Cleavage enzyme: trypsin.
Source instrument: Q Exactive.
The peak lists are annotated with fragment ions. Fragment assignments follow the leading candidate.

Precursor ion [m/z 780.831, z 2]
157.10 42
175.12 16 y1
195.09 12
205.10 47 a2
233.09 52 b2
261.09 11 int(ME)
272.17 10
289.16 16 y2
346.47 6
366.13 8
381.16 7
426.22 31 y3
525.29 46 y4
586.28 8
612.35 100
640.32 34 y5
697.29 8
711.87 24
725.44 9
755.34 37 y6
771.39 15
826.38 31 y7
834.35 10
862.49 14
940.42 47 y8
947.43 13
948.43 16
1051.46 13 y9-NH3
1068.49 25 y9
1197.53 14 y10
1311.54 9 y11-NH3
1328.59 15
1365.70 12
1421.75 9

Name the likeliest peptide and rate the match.
TMMEQNADDVHNR
Probability: 99%

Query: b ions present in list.
b2.

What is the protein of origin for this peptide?
Apolipoprotein Eb (LOC106605689, A0A1S3RXT3), residues 170 to 182.

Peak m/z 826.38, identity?
What appears at m/z 826.38 is y7, namely the last 7 residues (ADDVHNR), charge 1+.